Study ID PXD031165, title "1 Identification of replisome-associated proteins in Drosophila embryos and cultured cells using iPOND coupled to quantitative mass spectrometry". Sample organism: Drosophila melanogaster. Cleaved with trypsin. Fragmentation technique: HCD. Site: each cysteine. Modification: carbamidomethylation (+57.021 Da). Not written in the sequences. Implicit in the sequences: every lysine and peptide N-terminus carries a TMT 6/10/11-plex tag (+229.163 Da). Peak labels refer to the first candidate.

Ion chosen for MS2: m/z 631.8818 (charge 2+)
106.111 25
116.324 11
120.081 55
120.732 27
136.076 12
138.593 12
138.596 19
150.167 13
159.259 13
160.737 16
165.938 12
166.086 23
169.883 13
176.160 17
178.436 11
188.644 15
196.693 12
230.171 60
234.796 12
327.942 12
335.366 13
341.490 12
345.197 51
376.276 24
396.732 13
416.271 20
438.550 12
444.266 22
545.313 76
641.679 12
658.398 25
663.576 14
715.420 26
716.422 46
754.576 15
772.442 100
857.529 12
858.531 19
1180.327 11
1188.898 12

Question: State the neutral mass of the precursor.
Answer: Neutral mass: 1261.749 Da; formula: (m/z − 1.00728) × 2.

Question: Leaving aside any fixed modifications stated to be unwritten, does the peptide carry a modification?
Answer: No, there is none to report.

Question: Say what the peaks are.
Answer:
166.086 y1
345.197 b1
444.266 b2
545.313 b3
658.398 b4
715.420 b5
772.442 b6
416.271 a2
120.081 imm(F)
230.171 intact tag

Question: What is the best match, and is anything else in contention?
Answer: DVTIGGIIVF 99%

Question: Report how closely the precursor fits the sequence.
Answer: The calculated m/z is 631.8815, so the error is +0.4 ppm.

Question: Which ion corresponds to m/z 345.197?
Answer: m/z 345.197 corresponds to b1, i.e. the first residue (D), charge 1+.

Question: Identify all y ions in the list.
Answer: y1.

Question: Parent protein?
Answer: 26S proteasome non-ATPase regulatory subunit 1 (Rpn2, Q9V3P6), residues 972 to 981.